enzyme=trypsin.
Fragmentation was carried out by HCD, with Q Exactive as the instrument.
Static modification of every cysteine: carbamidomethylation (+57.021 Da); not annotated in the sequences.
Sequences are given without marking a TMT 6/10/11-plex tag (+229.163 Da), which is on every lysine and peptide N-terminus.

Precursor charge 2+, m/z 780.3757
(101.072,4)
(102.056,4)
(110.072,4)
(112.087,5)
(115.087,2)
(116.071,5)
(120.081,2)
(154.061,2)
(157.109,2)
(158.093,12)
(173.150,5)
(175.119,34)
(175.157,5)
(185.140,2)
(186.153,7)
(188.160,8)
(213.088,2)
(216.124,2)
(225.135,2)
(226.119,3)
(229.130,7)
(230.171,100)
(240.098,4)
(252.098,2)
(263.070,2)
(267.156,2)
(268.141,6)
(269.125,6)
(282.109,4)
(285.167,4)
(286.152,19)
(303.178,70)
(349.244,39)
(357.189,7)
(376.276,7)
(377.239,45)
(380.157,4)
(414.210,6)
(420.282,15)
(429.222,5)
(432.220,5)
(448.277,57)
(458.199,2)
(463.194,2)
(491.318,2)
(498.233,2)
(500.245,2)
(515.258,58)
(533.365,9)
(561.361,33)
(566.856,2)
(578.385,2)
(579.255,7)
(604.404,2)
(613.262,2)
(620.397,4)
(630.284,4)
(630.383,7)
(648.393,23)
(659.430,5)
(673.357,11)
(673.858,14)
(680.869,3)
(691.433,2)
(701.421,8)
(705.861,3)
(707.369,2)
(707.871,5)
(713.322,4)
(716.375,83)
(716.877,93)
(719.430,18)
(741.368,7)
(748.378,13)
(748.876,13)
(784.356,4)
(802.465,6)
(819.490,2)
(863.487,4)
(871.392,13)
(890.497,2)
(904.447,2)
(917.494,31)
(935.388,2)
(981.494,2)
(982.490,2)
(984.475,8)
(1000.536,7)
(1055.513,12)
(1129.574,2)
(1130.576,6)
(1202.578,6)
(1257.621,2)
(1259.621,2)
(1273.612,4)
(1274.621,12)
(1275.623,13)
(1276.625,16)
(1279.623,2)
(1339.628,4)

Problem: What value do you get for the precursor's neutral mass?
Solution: Take the m/z, subtract 1.00728, multiply what remains by 2, and you get 1558.737 Da.

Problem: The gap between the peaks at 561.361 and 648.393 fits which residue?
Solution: The step is 87.032; serine (S) has residue mass 87.032 and matches it.

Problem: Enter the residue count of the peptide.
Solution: Residues: 11.

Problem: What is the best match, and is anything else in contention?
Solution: FALSAM(ox)DM(ox)EQR (prob. 99%)

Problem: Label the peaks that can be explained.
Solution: 175.119 -> y1 | 303.178 -> y2 | 432.220 -> y3 | 579.255 -> y4 | 377.239 -> b1 | 448.277 -> b2 | 561.361 -> b3 | 648.393 -> b4 | 719.430 -> b5 | 981.494 -> b7 | 157.109 -> y1-H2O | 158.093 -> y1-NH3 | 285.167 -> y2-H2O | 286.152 -> y2-NH3 | 414.210 -> y3-H2O | 515.258 -> y4-CH4SO | 630.284 -> y5-CH4SO | 935.388 -> y8-CH4SO | 630.383 -> b4-H2O | 701.421 -> b5-H2O | 802.465 -> b6-CH4SO | 917.494 -> b7-CH4SO | 349.244 -> a1 | 420.282 -> a2 | 533.365 -> a3 | 620.397 -> a4 | 691.433 -> a5 | 748.378 -> p-CH4SO++ | 101.072 -> immonium Q | 102.056 -> immonium E | 112.087 -> immonium R-NH3 | 120.081 -> immonium F | 230.171 -> intact tag | 748.876 -> p-CH4SO++ 13C

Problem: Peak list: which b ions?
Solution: b1, b2, b3, b4, b5 and b7.

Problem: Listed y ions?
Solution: y1, y2, y3 and y4.

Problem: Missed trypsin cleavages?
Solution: There are none.

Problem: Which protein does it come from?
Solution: Glutaminase kidney isoform, mitochondrial (Gls, D3Z7P3), residues 577 to 587.